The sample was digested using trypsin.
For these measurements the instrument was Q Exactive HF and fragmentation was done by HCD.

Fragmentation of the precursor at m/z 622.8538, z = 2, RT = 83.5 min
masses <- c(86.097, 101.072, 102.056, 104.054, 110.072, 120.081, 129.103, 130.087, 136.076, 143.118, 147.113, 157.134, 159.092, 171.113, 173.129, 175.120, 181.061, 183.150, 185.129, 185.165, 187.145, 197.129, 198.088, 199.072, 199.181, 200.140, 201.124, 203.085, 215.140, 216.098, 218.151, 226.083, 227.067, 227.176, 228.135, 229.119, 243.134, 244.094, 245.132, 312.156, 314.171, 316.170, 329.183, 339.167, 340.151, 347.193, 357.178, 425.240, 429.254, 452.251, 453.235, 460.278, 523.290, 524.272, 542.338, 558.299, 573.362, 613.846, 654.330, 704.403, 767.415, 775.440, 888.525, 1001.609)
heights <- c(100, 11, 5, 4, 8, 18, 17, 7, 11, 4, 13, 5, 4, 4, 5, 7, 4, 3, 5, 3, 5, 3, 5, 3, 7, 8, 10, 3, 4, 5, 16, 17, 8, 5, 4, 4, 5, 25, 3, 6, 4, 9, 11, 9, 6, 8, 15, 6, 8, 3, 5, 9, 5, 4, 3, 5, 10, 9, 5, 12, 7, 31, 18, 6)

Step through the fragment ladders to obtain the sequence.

Since the precursor at m/z 622.8538 has charge 2+, its neutral mass is 1243.693 Da.

y series, read from the C-terminus, beginning at water plus a proton (19.018):
y1 147.113: +128.095 = K
y2 218.151: +71.038 = A
y3 347.193: +129.042 = E
y4 460.278: +113.085 = L/I
y5 573.362: +113.084 = L/I
y6 704.403: +131.041 = M
y7 775.440: +71.037 = A
y8 888.525: +113.085 = L/I
y9 1001.609: +113.084 = L/I
Between the last y ion and the whole peptide (MH+): 243.09 = possibly D + Q, or E + N, or G + W (order not shown)

b series read N-terminus first; origin at a proton (1.007):
b2 244.094: +243.087 = possibly D + Q, or E + N, or G + W (order not shown)
b3 357.178: +113.084 = L/I

These singly charged ions give only part of the sequence: (243.087 Da)LLAMLLEAK. Mass does not tell L from I, so L stands for either.

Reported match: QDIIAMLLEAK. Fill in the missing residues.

- QD: calculated 243.086, observed 243.087
Its calculated mass is 1243.685 Da, and the precursor gives 1243.693.

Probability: 99%
Fragment annotation: immonium L/I 86.097, y7+ 775.440, b2+ 244.094, y8+ 888.525, y1-H2O+ 129.103, b2-H2O+ 226.083, y2+ 218.151, b3+ 357.178, y1+ 147.113, y6+ 704.403, a3+ 329.183, a1+ 101.072, y2-NH3+ 201.124, y5+ 573.362, parent-H2O++ 613.846, int(IAM) 316.170, y4+ 460.278, b3-H2O+ 339.167, y3+ 347.193, int(IIAM) 429.254, b2-NH3+ 227.067, y2-H2O+ 200.140, int(II-CO) 199.181, y1-NH3+ 130.087, b7-H2O+ 767.415, y9+ 1001.609, b3-NH3+ 340.151, a2+ 216.098, b6-H2O+ 654.330, int(LE) 243.134, immonium E 102.056, b4-NH3+ 453.235, b5-H2O+ 523.290, int(IA-CO) 157.134, int(II) 227.176, int(IA) 185.129, int(LE-CO) 215.140, int(DI) 229.119, b5-NH3+ 524.272, immonium M 104.054, int(LEA) 314.171, int(ML) 245.132, b4-H2O+ 452.251, int(AM) 203.085